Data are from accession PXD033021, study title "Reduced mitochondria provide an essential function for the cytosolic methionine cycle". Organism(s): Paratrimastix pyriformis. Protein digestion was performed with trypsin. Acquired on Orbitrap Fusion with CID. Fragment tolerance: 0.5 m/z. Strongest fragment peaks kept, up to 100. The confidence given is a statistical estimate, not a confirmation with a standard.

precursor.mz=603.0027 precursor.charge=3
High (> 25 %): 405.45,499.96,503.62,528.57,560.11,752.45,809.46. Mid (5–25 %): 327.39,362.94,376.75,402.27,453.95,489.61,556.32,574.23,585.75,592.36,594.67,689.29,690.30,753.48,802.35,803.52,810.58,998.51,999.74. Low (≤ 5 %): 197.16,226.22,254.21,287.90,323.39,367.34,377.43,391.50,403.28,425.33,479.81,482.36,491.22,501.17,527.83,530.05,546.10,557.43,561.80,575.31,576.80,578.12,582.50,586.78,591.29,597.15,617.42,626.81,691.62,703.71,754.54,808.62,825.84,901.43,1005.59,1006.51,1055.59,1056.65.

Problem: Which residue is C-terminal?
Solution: R (arginine).

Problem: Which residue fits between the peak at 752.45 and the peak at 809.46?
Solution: The match is glycine (G): gap 57.01, residue mass 57.02.

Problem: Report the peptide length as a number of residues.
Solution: The peptide is 16 residues long.

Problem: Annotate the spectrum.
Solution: y5 at 574.23 | y6 +D at 689.29 | y7 +I at 802.35 | y8 +V at 901.43 | y9 +P at 998.51 | y9^2 at 499.96 | y10 +G at 1055.59 | y10^2 at 528.57 | b2 +[TMT6plex]-TA at 402.27 | b4 +PG at 556.32 | b5^2 +P at 327.39 | b6 +V at 752.45 | b6^2 at 376.75 | b7 +G at 809.46 | b7^2 at 405.45 | b8^2 +P at 453.95 | b9 +V at 1005.59 | b9^2 at 503.62 | b10^2 +I at 560.11 | precursor-H2O^3 at 597.15 | b2 M+1 at 403.28 | b4 M+1 at 557.43 | y5 M+1 at 575.31 | y6 M+1 at 690.30 | b6 M+1 at 753.48 | y7 M+1 at 803.52 | b7 M+1 at 810.58 | y10 M+1 at 1056.65

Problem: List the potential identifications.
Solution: [TMT6plex]-TAPGPVGPVIDPNSTR
Assignment confidence: 99%

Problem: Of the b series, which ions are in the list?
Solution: b2, b4, b5, b6, b7, b8, b9 and b10.